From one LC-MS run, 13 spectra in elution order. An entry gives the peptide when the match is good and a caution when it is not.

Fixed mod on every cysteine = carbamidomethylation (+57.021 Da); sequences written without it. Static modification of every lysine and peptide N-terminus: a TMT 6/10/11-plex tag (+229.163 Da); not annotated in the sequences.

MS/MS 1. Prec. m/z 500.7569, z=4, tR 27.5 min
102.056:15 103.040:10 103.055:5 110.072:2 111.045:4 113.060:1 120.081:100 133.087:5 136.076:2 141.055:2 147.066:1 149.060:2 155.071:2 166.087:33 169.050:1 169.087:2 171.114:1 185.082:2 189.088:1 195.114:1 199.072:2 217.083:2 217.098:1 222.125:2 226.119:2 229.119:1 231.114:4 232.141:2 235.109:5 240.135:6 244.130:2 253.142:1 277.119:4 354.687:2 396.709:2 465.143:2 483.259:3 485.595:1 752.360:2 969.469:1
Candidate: unassigned

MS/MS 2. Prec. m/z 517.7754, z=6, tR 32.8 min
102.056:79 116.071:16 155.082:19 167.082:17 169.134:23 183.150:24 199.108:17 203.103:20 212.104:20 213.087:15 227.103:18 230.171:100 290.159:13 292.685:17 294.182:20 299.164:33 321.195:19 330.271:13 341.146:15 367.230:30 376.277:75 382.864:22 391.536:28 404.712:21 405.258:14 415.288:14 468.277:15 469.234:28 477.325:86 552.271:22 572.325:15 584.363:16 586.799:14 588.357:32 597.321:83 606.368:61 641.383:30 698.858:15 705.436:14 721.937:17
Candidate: HTEPNETT(ph)PLTEPEKGPVETK - 70%; else HTEPNET(ph)TPLTEPEKGPVETK - 20%; else HTEPNETTPLT(ph)EPEKGPVETK - 5%
Fragment annotation for the first candidate:
102.056 79 imm E
116.071 16 unknown
155.082 19 internal GP
167.082 17 unknown
169.134 23 unknown
183.150 24 unknown
199.108 17 internal EP-CO
203.103 20 unknown
212.104 20 internal PN
213.087 15 unknown
227.103 18 internal EP
230.171 100 whole tag
290.159 13 b3-H2O^2+
292.685 17 unknown
294.182 20 unknown
299.164 33 b3^2+
321.195 19 unknown
330.271 13 unknown
341.146 15 internal EPN
367.230 30 b1
376.277 75 y1
382.864 22 unknown
391.536 28 unknown
404.712 21 b5^2+
405.258 14 unknown
415.288 14 internal KG
468.277 15 b2
469.234 28 b6^2+
477.325 86 y2
552.271 22 unknown
572.325 15 unknown
584.363 16 internal PEK
586.799 14 unknown
588.357 32 y3-H2O
597.321 83 b3
606.368 61 y3
641.383 30 internal PEKG
698.858 15 unknown
705.436 14 y4
721.937 17 y9^2+

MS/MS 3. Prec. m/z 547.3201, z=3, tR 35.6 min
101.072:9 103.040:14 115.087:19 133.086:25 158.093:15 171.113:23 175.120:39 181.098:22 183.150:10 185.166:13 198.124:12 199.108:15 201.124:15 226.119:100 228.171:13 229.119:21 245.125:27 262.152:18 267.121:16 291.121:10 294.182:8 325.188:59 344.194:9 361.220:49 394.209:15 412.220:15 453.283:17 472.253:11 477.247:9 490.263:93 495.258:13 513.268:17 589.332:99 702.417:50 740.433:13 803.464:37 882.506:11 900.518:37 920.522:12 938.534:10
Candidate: LGT(ph)KIVSVER - 50%
Fragment annotation:
101.072 9 unknown
103.040 14 unknown
115.087 19 unknown
133.086 25 unknown
158.093 15 y1-NH3
171.113 23 unknown
175.120 39 y1
181.098 22 unknown
183.150 10 unknown
185.166 13 unknown
198.124 12 unknown
199.108 15 unknown
201.124 15 unknown
226.119 100 unknown
228.171 13 unknown
229.119 21 unknown
245.125 27 unknown
262.152 18 unknown
267.121 16 unknown
291.121 10 unknown
294.182 8 unknown
325.188 59 unknown
344.194 9 unknown
361.220 49 unknown
394.209 15 unknown
412.220 15 unknown
453.283 17 unknown
472.253 11 y4-H2O
477.247 9 unknown
490.263 93 y4
495.258 13 unknown
513.268 17 unknown
589.332 99 y5
702.417 50 y6
740.433 13 unknown
803.464 37 unknown
882.506 11 unknown
900.518 37 unknown
920.522 12 unknown
938.534 10 unknown

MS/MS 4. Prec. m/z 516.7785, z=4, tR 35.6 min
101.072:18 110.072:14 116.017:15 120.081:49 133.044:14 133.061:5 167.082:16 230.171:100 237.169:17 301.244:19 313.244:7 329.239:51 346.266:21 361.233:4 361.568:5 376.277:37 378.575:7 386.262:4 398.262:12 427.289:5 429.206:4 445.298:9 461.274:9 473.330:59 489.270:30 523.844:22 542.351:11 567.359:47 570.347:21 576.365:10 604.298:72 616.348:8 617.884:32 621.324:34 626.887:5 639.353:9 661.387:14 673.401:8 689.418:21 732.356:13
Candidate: VCDQTSKFS(ph)PK - 99%
Share of listed intensity explained: 76%
Fragment annotation:
101.072 18 imm Q
110.072 14 unknown
116.017 15 unknown
120.081 49 imm F
133.044 14 imm C(cam)
133.061 5 unknown
167.082 16 unknown
230.171 100 whole tag
237.169 17 y2^2+
301.244 19 a1
313.244 7 unknown
329.239 51 b1
346.266 21 unknown
361.233 4 unknown
361.568 5 unknown
376.277 37 y1
378.575 7 unknown
386.262 4 unknown
398.262 12 unknown
427.289 5 internal SK-H2O
429.206 4 unknown
445.298 9 internal SK
461.274 9 a2
473.330 59 y2
489.270 30 b2
523.844 22 y5-H3PO4^2+
542.351 11 y3-H3PO4
567.359 47 y6-H3PO4^2+
570.347 21 unknown
576.365 10 unknown
604.298 72 b3
616.348 8 y6^2+
617.884 32 y7-H3PO4^2+
621.324 34 unknown
626.887 5 unknown
639.353 9 b7^2+
661.387 14 unknown
673.401 8 unknown
689.418 21 y4-H3PO4
732.356 13 b4

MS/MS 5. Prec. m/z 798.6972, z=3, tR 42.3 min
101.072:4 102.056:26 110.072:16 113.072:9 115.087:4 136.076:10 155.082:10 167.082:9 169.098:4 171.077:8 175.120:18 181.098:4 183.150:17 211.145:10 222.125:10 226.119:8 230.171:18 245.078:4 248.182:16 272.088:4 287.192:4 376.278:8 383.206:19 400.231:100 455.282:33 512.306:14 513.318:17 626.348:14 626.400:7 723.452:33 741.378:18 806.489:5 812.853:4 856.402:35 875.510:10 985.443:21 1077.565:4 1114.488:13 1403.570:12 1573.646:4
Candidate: GPAGNDDEESSDST(ph)PLLPGAR - 90%
Share of listed intensity explained: 79%
Fragment annotation:
101.072 4 unknown
102.056 26 imm E
110.072 16 unknown
113.072 9 unknown
115.087 4 unknown
136.076 10 unknown
155.082 10 internal PG
167.082 9 unknown
169.098 4 internal PA
171.077 8 unknown
175.120 18 y1
181.098 4 unknown
183.150 17 internal PL-CO
211.145 10 internal PL
222.125 10 unknown
226.119 8 internal PAG
230.171 18 whole tag
245.078 4 internal DE
248.182 16 unknown
272.088 4 unknown
287.192 4 b1
376.278 8 unknown
383.206 19 y4-NH3
400.231 100 y4
455.282 33 b3
512.306 14 b4
513.318 17 y5
626.348 14 b5
626.400 7 y6
723.452 33 y7
741.378 18 b6
806.489 5 y8-H3PO4
812.853 4 unknown
856.402 35 b7
875.510 10 unknown
985.443 21 b8
1077.565 4 unknown
1114.488 13 b9
1403.570 12 b12
1573.646 4 b14-H3PO4

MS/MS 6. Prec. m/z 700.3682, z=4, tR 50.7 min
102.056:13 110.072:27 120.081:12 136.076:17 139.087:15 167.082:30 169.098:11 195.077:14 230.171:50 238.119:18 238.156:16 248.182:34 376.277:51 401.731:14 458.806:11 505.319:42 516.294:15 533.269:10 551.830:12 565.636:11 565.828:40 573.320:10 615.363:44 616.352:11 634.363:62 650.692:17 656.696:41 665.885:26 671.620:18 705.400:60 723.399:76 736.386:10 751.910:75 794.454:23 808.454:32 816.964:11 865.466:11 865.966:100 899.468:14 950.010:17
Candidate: unidentified

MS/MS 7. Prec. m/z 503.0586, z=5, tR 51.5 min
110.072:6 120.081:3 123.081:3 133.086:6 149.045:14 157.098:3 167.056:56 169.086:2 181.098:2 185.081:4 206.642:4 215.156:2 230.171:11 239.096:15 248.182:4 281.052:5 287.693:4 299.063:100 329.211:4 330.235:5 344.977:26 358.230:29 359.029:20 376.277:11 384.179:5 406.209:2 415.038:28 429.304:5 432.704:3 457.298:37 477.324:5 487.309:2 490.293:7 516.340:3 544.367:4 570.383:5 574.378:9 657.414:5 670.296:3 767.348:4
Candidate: QVLPSGASHFT(ph)PPQT(ph)PTK - 75%; else QVLPSGAS(ph)HFTPPQT(ph)PTK - 10%; else QVLPS(ph)GASHFTPPQT(ph)PTK - 5%
Fragment annotation for the first candidate:
110.072 6 imm H
120.081 3 imm F
123.081 3 unknown
133.086 6 unknown
149.045 14 unknown
157.098 3 unknown
167.056 56 unknown
169.086 2 unknown
181.098 2 unknown
185.081 4 unknown
206.642 4 unknown
215.156 2 unknown
230.171 11 whole tag
239.096 15 unknown
248.182 4 unknown
281.052 5 unknown
287.693 4 y3^2+
299.063 100 unknown
329.211 4 y4-H3PO4^2+
330.235 5 a1
344.977 26 unknown
358.230 29 b1
359.029 20 unknown
376.277 11 y1
384.179 5 unknown
406.209 2 unknown
415.038 28 unknown
429.304 5 a2
432.704 3 unknown
457.298 37 b2
477.324 5 y2
487.309 2 unknown
490.293 7 y7-H3PO4^2+
516.340 3 unknown
544.367 4 unknown
570.383 5 b3
574.378 9 y3
657.414 5 y4-H3PO4
670.296 3 unknown
767.348 4 unknown

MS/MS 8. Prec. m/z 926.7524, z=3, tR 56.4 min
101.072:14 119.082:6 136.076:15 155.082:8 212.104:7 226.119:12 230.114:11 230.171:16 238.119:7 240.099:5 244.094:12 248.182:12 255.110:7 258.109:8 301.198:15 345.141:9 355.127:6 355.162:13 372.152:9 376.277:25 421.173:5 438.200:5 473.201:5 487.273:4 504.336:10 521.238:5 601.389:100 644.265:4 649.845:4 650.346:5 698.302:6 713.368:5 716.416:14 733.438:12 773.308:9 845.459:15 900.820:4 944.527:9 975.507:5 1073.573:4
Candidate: not identified

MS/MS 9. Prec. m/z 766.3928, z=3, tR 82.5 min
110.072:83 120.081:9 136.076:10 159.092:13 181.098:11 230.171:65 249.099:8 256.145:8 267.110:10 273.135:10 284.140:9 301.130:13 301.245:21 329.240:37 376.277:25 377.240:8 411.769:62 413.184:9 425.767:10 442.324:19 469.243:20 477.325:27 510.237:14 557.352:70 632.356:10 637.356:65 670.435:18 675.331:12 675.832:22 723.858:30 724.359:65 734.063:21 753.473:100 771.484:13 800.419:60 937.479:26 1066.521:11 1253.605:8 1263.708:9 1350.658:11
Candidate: VIDLT(ph)PPWEHYCTK - 99%
Share of listed intensity explained: 75%
Fragment annotation:
110.072 83 imm H
120.081 9 unknown
136.076 10 imm Y
159.092 13 imm W
181.098 11 unknown
230.171 65 whole tag
249.099 8 internal EH-H2O
256.145 8 internal PW-CO
267.110 10 internal EH
273.135 10 internal HY-CO
284.140 9 internal PW
301.130 13 internal HY
301.245 21 a1
329.240 37 b1
376.277 25 y1
377.240 8 unknown
411.769 62 unknown
413.184 9 internal PWE
425.767 10 unknown
442.324 19 b2
469.243 20 y5^2+
477.325 27 y2
510.237 14 internal PPWE
557.352 70 b3
632.356 10 unknown
637.356 65 y3
670.435 18 b4
675.331 12 y8^2+
675.832 22 unknown
723.858 30 y9^2+
724.359 65 unknown
734.063 21 unknown
753.473 100 b5-H3PO4
771.484 13 unknown
800.419 60 y4
937.479 26 y5
1066.521 11 y6
1253.605 8 unknown
1263.708 9 unknown
1350.658 11 unknown

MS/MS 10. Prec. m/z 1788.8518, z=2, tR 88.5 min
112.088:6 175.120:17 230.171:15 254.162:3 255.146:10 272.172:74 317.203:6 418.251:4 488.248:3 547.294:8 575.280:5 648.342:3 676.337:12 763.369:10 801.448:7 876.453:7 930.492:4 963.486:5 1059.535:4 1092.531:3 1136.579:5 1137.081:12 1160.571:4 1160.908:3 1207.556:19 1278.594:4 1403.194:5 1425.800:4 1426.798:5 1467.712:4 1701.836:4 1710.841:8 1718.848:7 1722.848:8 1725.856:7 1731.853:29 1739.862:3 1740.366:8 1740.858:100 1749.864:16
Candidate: STEESLSEDAFTESELS(ph)PIREELLSSEPR - 65%; else STEESLSEDAFTES(ph)ELSPIREELLSSEPR - 15%; else STEESLSEDAFT(ph)ESELSPIREELLSSEPR - 15%
Fragment annotation for the first candidate:
112.088 6 imm R-NH3
175.120 17 y1
230.171 15 whole tag
254.162 3 y2-H2O
255.146 10 y2-NH3
272.172 74 y2
317.203 6 b1
418.251 4 b2
488.248 3 y4
547.294 8 b3
575.280 5 y5
648.342 3 a4
676.337 12 b4
763.369 10 b5
801.448 7 y7
876.453 7 b6
930.492 4 y8
963.486 5 b7
1059.535 4 y9
1092.531 3 b8
1136.579 5 y20-H3PO4^2+
1137.081 12 y20-H3PO4^2+ M+1
1160.571 4 unknown
1160.908 3 unknown
1207.556 19 b9
1278.594 4 b10
1403.194 5 unknown
1425.800 4 unknown
1426.798 5 unknown
1467.712 4 unknown
1701.836 4 unknown
1710.841 8 unknown
1718.848 7 unknown
1722.848 8 unknown
1725.856 7 unknown
1731.853 29 unknown
1739.862 3 prec-H3PO4^2+
1740.366 8 prec-H3PO4^2+ M+1
1740.858 100 unknown
1749.864 16 unknown

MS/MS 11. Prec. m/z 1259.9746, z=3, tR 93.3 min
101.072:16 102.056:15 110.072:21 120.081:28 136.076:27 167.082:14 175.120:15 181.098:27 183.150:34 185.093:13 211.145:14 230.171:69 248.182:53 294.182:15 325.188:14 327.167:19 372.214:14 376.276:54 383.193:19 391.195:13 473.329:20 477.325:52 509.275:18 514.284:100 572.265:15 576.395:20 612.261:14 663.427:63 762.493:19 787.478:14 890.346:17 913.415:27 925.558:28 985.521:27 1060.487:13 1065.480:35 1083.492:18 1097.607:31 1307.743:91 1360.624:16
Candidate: SNT(ph)PTSSVPSAAVT(ph)PLNESLQPLGDYVSVTK - 55%; else SNT(ph)PTSSVPSAAVTPLNES(ph)LQPLGDYVSVTK - 15%; else SNT(ph)PTSSVPS(ph)AAVTPLNESLQPLGDYVSVTK - 10%; else S(ph)NTPTSSVPSAAVT(ph)PLNESLQPLGDYVSVTK - 5%
Fragment annotation for the first candidate:
101.072 16 imm Q
102.056 15 imm E
110.072 21 unknown
120.081 28 unknown
136.076 27 imm Y
167.082 14 internal PS-H2O
175.120 15 unknown
181.098 27 unknown
183.150 34 internal PL-CO
185.093 13 internal PS
211.145 14 internal PL
230.171 69 whole tag
248.182 53 unknown
294.182 15 unknown
325.188 14 internal PLN
327.167 19 internal PSAA
372.214 14 unknown
376.276 54 y1
383.193 19 internal PLGD
391.195 13 unknown
473.329 20 unknown
477.325 52 y2
509.275 18 unknown
514.284 100 b3-H3PO4
572.265 15 unknown
576.395 20 y3
612.261 14 b3
663.427 63 y4
762.493 19 y5
787.478 14 unknown
890.346 17 unknown
913.415 27 unknown
925.558 28 y6
985.521 27 b8-H3PO4
1060.487 13 unknown
1065.480 35 b8-H2O
1083.492 18 b8
1097.607 31 y8
1307.743 91 y10
1360.624 16 unknown

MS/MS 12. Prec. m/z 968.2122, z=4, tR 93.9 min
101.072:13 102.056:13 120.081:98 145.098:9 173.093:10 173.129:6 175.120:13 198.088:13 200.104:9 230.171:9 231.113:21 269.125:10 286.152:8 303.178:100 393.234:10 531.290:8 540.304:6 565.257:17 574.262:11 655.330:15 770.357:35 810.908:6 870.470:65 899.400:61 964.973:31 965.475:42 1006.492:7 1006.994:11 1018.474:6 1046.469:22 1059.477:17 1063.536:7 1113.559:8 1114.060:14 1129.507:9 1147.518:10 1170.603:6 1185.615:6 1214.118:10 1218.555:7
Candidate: YFDDEFTAQSITIT(ph)PPDRYDSLDPLELDQR - 95%
Share of listed intensity explained: 84%
Fragment annotation:
101.072 13 imm Q
102.056 13 imm E
120.081 98 imm F
145.098 9 internal TA-CO
173.093 10 internal TA
173.129 6 unknown
175.120 13 y1
198.088 13 unknown
200.104 9 internal AQ
230.171 9 whole tag
231.113 21 unknown
269.125 10 unknown
286.152 8 y2-NH3
303.178 100 y2
393.234 10 b1
531.290 8 y4
540.304 6 b2
565.257 17 unknown
574.262 11 unknown
655.330 15 b3
770.357 35 b4
810.908 6 unknown
870.470 65 y7
899.400 61 b5
964.973 31 y16^2+
965.475 42 y16^2+ M+1
1006.492 7 y17-H3PO4^2+
1006.994 11 y17-H3PO4^2+ M+1
1018.474 6 a6
1046.469 22 b6
1059.477 17 unknown
1063.536 7 unknown
1113.559 8 y19-H3PO4^2+
1114.060 14 y19-H3PO4^2+ M+1
1129.507 9 b7-H2O
1147.518 10 b7
1170.603 6 unknown
1185.615 6 y10
1214.118 10 unknown
1218.555 7 b8

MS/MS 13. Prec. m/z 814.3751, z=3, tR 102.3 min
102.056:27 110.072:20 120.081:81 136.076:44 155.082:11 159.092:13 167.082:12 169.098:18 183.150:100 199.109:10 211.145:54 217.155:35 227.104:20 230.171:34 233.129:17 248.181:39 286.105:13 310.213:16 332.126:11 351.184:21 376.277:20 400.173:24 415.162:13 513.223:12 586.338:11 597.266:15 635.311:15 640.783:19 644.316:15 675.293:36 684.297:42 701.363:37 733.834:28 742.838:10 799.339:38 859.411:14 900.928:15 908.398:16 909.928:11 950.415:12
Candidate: RMS(ph)DPES(ph)VSSVFSDTPIVV - 75%; else RMS(ph)DPESVS(ph)SVFSDTPIVV - 10%
Fragment annotation for the first candidate:
102.056 27 imm E
110.072 20 unknown
120.081 81 imm F
136.076 44 unknown
155.082 11 unknown
159.092 13 unknown
167.082 12 unknown
169.098 18 unknown
183.150 100 unknown
199.109 10 unknown
211.145 54 unknown
217.155 35 y2
227.104 20 unknown
230.171 34 whole tag
233.129 17 unknown
248.181 39 unknown
286.105 13 unknown
310.213 16 internal PIV
332.126 11 unknown
351.184 21 b4-H3PO4^2+
376.277 20 unknown
400.173 24 b4^2+
415.162 13 unknown
513.223 12 b6^2+
586.338 11 b3-H3PO4
597.266 15 b8-H3PO4^2+
635.311 15 unknown
640.783 19 b9-H3PO4^2+
644.316 15 unknown
675.293 36 unknown
684.297 42 unknown
701.363 37 b4-H3PO4
733.834 28 b11-H3PO4^2+
742.838 10 unknown
799.339 38 b4
859.411 14 unknown
900.928 15 unknown
908.398 16 b14-H3PO4^2+
909.928 11 unknown
950.415 12 unknown

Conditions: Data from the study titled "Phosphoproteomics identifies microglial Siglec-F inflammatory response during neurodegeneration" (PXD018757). The sample was prepared from Mus musculus. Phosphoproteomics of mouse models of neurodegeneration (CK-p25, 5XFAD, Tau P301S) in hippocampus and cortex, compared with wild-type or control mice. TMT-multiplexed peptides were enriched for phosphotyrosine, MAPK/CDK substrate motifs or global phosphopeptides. Protease used: trypsin. Fragmentation used: HCD.